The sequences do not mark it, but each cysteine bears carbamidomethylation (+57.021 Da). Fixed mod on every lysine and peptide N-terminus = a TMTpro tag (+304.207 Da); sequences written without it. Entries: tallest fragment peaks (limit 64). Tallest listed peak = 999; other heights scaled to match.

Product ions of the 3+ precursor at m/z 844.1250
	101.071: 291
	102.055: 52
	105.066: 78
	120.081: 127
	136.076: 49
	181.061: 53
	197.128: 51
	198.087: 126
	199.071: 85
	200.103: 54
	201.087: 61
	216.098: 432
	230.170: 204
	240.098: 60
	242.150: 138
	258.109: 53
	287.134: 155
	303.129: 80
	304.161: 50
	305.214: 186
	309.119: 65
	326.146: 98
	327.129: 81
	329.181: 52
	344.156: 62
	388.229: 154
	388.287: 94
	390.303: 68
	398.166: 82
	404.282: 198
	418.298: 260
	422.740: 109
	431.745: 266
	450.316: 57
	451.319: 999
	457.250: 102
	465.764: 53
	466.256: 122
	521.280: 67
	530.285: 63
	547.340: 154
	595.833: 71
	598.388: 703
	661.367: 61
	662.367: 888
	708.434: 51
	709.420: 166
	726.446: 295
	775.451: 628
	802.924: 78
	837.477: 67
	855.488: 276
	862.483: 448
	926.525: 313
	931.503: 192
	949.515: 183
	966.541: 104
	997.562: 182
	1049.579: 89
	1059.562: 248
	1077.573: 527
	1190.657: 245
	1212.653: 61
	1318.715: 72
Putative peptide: IEDLSSQIQSQAAEQFK
How sure: 50%
Runners-up: IEDLSSQLQSQAAEQFK (confidence 50%)
Fragment annotation for the leading candidate: 451.319: y1 | 598.388: y2 | 726.446: y3 | 855.488: y4 | 926.525: y5 | 997.562: y6 | 1212.653: y8 | 418.298: b1 | 547.340: b2 | 662.367: b3 | 775.451: b4 | 862.483: b5 | 949.515: b6 | 1077.573: b7 | 1190.657: b8 | 1318.715: b9 | 708.434: y3-H2O | 709.420: y3-NH3 | 837.477: y4-H2O | 931.503: b6-H2O | 1059.562: b7-H2O | 390.303: a1 | 1049.579: a7 | 198.087: SQ-H2O internal | 200.103: QA internal | 201.087: AE internal | 216.098: SQ internal | 240.098: EQ-H2O internal | 242.150: QI internal | 258.109: EQ internal | 287.134: SQA internal | 303.129: SSQ internal | 326.146: QSQ-H2O internal | 329.181: SQI internal | 344.156: QSQ internal | 101.071: Imm-Q | 102.055: Imm-E | 120.081: Imm-F | 305.214: whole tag

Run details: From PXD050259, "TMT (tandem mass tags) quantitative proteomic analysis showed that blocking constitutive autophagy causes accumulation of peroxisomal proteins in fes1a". This one is from Arabidopsis thaliana. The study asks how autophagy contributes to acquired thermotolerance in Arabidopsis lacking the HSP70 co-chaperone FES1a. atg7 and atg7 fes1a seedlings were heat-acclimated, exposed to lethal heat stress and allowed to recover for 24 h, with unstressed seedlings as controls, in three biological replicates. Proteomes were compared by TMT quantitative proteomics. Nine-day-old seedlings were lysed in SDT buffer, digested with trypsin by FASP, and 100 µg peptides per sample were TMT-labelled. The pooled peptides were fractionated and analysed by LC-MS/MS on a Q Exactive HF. enzyme=trypsin. Fragmentation was carried out by HCD, with Q Exactive HF as the instrument.